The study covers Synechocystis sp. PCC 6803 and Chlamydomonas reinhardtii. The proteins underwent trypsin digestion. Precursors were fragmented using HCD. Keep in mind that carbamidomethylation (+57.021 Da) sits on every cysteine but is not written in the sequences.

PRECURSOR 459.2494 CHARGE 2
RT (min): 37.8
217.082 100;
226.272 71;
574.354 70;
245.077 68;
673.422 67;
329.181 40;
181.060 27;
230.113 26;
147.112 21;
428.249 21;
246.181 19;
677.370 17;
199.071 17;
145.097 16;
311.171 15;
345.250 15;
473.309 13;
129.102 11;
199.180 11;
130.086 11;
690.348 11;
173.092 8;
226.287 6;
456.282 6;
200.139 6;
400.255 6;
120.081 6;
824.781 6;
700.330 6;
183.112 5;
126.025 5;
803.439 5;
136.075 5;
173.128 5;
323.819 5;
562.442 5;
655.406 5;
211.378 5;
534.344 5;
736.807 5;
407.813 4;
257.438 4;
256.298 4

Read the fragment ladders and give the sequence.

A precursor at m/z 459.2494 with charge 2+ means a neutral mass of 916.484 Da.

With water plus a proton (19.018) as the starting point, the y ladder from the C-terminus reads:
y1 147.112: +128.094 = K
y2 246.181: +99.069 = V
y3 345.250: +99.069 = V
y4 473.309: +128.059 = Q
y5 574.354: +101.045 = T
y6 673.422: +99.068 = V
End of the y ladder to MH+: 244.07 = a gap that could be D + E, or M(+15.99) + P

Partial sequence: [244.07 Da]VTQVVK.

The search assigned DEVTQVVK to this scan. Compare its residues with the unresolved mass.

DE accounts for the 244.07 gap (calc. 244.070).
The whole peptide comes to 916.487 Da, against 916.484 measured.

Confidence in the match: 99%
Annotation: 147.112 y1+, 246.181 y2+, 345.250 y3+, 473.309 y4+, 574.354 y5+, 673.422 y6+, 245.077 b2+, 129.102 y1-H2O+, 130.086 y1-NH3+, 456.282 y4-NH3+, 655.406 y6-H2O+, 217.082 a2+, 230.113 int. TQ, 311.171 int. VTQ-H2O, 329.181 int. VTQ, 428.249 int. VTQV